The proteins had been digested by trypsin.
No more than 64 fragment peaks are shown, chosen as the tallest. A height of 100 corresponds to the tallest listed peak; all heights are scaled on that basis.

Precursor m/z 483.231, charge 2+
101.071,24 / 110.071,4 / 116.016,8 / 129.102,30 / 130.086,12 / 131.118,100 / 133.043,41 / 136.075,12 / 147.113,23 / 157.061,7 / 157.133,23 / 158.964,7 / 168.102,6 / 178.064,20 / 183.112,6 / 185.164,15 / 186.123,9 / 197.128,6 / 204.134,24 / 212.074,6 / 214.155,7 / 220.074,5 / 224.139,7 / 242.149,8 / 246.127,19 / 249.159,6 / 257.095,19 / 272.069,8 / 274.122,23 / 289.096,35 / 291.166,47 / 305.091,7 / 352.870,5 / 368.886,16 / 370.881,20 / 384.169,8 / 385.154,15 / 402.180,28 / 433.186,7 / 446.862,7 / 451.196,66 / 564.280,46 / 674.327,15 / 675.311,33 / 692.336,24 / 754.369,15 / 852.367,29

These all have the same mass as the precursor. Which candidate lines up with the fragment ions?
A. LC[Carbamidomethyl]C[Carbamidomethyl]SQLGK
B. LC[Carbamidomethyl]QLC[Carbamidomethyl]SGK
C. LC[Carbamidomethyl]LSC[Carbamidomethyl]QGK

(B)
The counts of b and y ions that match are 5 for A, 9 for B and 5 for C.

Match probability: 99%
Labelled peaks: 451.196 y4+, 291.166 y3+, 564.280 y5+, 133.043 immonium C(cam), 289.096 internal C[Carbamidomethyl]Q, 675.311 y6-NH3+, 129.102 y1-H2O+, 852.367 y7+, 402.180 b3+, 101.071 immonium Q, 692.336 y6+, 204.134 y2+, 274.122 b2+, 147.113 y1+, 246.127 a2+, 385.154 b3-NH3+, 674.327 y6-H2O+, 130.086 y1-NH3+, 186.123 y2-H2O+, 242.149 internal QL, 384.169 b3-H2O+, 305.091 internal C[Carbamidomethyl]SG, 214.155 internal QL-CO, 433.186 y4-H2O+